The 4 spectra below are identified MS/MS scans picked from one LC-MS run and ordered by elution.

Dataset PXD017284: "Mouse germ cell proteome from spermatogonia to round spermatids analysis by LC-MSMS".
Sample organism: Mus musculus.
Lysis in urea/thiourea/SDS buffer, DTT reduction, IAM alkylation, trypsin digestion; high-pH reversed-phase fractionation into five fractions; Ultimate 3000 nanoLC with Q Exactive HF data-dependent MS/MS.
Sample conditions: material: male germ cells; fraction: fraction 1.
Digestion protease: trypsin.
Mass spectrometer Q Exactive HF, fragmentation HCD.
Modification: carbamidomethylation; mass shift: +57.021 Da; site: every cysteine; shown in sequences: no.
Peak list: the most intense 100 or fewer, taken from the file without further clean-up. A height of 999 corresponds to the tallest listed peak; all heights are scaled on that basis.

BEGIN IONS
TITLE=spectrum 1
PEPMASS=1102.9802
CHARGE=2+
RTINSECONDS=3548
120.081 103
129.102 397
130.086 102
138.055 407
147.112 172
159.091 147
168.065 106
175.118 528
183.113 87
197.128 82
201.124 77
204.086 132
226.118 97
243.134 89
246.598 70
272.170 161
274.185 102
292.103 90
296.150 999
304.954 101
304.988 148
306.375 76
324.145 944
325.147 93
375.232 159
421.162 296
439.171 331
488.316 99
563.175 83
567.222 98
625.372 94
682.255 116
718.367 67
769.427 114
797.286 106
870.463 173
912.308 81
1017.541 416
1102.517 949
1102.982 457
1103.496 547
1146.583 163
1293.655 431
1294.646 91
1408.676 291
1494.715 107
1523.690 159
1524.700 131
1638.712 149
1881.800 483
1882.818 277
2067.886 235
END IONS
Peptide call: HWDQDDDFEFTGSHLTVR
ID confidence: firm, 99%
Other possibilities: nothing close
Modified residues: none
Formula: C97H133N27O33
Matched intensity: 66%
Precursor neutral mass: 2203.946 Da
Assignments: 296.15 a2, 324.15 b2, 175.12 y1, 1881.80 y16, 1102.98 p^2, 1293.66 y11, 1017.54 y9, 439.17 b3, 421.16 b3-H2O, 1408.68 y12, 1882.82 y16 isotope, 2067.89 y17, 870.46 y8, 1146.58 y10, 375.23 y3, 1523.69 y13, 1638.71 y14, 159.09 immonium W, 1524.70 y13 isotope, 682.26 b5, 769.43 y7, 797.29 b6, 120.08 immonium F, 274.19 y2, 488.32 y4, 567.22 b4, 625.37 y5, 325.15 b2 isotope, 183.11 TV-H2O internal, 912.31 b7, 201.12 TV internal

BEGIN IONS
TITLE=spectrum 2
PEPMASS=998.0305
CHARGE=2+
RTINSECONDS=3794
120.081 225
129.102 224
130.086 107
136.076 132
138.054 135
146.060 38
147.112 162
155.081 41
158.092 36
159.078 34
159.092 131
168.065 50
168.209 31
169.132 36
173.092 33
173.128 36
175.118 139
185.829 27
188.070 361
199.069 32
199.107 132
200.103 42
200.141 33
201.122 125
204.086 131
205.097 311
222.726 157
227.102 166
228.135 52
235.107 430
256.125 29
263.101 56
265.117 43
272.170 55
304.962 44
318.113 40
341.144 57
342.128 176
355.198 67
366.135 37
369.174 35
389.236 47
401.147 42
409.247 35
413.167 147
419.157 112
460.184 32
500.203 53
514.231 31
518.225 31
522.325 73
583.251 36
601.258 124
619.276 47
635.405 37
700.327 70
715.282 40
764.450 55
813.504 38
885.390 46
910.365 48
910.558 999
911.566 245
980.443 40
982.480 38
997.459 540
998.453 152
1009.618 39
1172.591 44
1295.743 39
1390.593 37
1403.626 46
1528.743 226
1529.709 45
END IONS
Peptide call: VTPEDASSQAVPPTLLIEK
ID confidence: good, 90%
Other possibilities: nothing close
Modified residues: none
Formula: C88H147N21O31
Matched intensity: 31%
Precursor neutral mass: 1994.046 Da
Assignments: 910.56 y8, 911.57 y8 isotope, 129.10 y1-H2O, 342.13 PED internal, 147.11 y1, 413.17 PEDA internal, 201.12 b2, 130.09 y1-NH3, 522.33 PPTLL internal, 389.24 y3, 1295.74 y12, 1009.62 y9, 813.50 y7, 173.13 a2

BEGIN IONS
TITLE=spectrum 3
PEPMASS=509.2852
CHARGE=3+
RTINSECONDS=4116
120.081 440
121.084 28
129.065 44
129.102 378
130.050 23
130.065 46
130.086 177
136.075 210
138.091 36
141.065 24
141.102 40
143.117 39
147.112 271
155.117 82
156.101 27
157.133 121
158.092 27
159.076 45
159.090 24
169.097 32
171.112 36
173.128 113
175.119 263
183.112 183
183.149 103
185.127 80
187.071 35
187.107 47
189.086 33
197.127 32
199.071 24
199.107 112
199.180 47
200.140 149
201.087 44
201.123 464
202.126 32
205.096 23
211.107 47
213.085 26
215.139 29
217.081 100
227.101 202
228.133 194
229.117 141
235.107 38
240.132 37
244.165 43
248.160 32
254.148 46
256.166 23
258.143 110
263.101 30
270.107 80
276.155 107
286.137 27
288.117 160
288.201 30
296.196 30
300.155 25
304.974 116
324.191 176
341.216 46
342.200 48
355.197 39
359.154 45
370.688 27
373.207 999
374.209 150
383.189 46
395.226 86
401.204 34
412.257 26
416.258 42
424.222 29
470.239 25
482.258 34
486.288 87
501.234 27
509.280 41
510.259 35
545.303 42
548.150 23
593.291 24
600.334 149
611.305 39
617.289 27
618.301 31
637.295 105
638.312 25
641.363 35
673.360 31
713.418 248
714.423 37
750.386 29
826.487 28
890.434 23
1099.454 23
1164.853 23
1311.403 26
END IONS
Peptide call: EVLASEAILNIPEK
ID confidence: firm, 99%
Other possibilities: nothing close
Modified residues: none
Formula: C68H116N16O23
Matched intensity: 50%
Precursor neutral mass: 1524.834 Da
Assignments: 373.21 y3, 201.12 a2, 129.10 y1-H2O, 147.11 y1, 713.42 y6, 130.09 y1-NH3, 324.19 b3-H2O, 288.12 ASE internal, 374.21 y3 isotope, 600.33 y5, 229.12 b2, 258.14 y2-H2O, 276.16 y2, 486.29 y4, 395.23 b4-H2O, 270.11 ASE-H2O internal, 342.20 b3, 211.11 b2-H2O, 187.11 y3^2, 130.07 y2-NH3^2, 341.22 ILN internal, 359.15 ASEA internal, 611.31 b6-H2O, 355.20 y3-H2O, 714.42 y6 isotope, 401.20 LASE internal, 482.26 b5-H2O, 202.13 a2 isotope, 826.49 y7, 412.26 AILN internal

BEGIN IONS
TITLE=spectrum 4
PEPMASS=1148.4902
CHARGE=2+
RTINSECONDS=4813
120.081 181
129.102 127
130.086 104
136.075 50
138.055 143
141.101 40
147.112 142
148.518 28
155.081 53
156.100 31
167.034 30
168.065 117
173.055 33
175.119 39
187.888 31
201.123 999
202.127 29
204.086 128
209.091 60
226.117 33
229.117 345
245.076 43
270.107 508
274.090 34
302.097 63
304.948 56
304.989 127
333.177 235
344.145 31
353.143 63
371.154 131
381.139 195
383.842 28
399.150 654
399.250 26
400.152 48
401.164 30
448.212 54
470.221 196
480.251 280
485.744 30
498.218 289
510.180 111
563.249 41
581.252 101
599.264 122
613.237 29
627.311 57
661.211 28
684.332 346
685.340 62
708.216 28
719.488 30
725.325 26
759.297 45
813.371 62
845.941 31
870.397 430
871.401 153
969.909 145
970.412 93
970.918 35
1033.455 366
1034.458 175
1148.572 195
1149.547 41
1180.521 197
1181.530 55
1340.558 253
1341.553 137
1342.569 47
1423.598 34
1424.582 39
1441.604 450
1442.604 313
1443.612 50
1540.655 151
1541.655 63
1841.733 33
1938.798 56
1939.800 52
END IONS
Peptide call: DIEPGDEVTCFYGEGFFGEK
ID confidence: firm, 99%
Other possibilities: nothing close
Modified residues: only the fixed ones
Formula: C103H142N22O36S
Matched intensity: 78%
Precursor neutral mass: 2294.966 Da
Assignments: 201.12 a2, 399.15 EPGD internal, 270.11 PGD internal, 1441.60 y12, 870.40 y8, 1033.46 y9, 684.33 y6, 229.12 b2, 1442.60 y12 isotope, 498.22 PGDEV internal, 480.25 y4, 1340.56 y11, 333.18 y3, 1180.52 y10, 120.08 immonium F, 1034.46 y9 isotope, 871.40 y8 isotope, 1540.66 y13, 969.91 y17^2, 147.11 y1, 1341.55 y11 isotope, 129.10 y1-H2O, 599.26 PGDEVT internal, 130.09 y1-NH3, 970.41 y17^2 isotope, 302.10 GDE internal, 1541.66 y13 isotope, 813.37 y7, 685.34 y6 isotope, 627.31 y5, 1938.80 y17, 1181.53 y10 isotope, 155.08 PG internal, 1939.80 y17 isotope, 1443.61 y12 2nd isotope, 136.08 immonium Y, 400.15 EPGD internal isotope, 245.08 DE internal, 1424.58 y12-NH3, 970.92 y17^2 2nd isotope, 1423.60 y12-H2O, 173.06 GD internal, 1841.73 y16, 344.15 DEV internal, 401.16 GDEV internal, 202.13 a2 isotope